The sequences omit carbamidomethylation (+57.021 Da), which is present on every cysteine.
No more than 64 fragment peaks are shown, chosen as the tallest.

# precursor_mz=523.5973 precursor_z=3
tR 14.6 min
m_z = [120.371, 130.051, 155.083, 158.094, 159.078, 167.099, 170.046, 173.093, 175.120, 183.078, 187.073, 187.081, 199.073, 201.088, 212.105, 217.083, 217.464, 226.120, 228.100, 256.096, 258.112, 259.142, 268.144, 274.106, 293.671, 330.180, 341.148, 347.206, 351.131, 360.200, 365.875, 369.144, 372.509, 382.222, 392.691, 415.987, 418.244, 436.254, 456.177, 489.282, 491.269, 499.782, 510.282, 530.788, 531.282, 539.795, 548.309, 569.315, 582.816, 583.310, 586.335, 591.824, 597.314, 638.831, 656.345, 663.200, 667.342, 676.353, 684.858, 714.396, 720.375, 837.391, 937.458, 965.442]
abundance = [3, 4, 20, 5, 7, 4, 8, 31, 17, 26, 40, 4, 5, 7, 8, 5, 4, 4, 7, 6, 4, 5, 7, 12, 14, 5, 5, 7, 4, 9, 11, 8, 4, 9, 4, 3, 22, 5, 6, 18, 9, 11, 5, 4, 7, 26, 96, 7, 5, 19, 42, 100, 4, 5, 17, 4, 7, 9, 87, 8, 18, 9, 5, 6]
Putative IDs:
#1 EAGESPQRQPAAATR, probability 99%
Mods: none | Calculated mass: 1567.7703 Da | Precursor error: -0.1 ppm | Bonds covered: 12 of 14 | Organism: Trichoplusia ni | Stretches of unproven order: Q7-R8, A13-T14
What each peak is:
mz,ion
158.094,y1-NH3
159.078,internal GE-CO
173.093,a2
175.120,y1
183.078,b2-H2O
187.073,internal GE
199.073,internal ES-H2O
201.088,b2
217.083,internal ES
226.120,internal PQ
256.096,internal GES-H2O
258.112,b3
259.142,y2-NH3
274.106,internal GES
293.671,y6++
330.180,y3-NH3
347.206,y3
369.144,b4-H2O
382.222,internal PQR
418.244,y4
456.177,b5-H2O
489.282,y5
491.269,y9-NH3++
499.782,y9++
510.282,internal PQRQ
539.795,y10-NH3++
548.309,y10++
582.816,y11-H2O++
583.310,y11-NH3++
586.335,y6
591.824,y11++
656.345,y12++
684.858,y13++
714.396,y7
720.375,y14++
837.391,b8-H2O
965.442,b9-H2O

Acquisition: Origin (species): Trichoplusia ni. Sample conditions: strain: High Five cells; material: purified recombinant human UBR4/KCMF1/CALM1 complex with copurified insect proteins; extract: HisTrap affinity and size-exclusion purification. Digestion enzyme: trypsin. MS2 spectra: HCD, acquired on Orbitrap Exploris 480.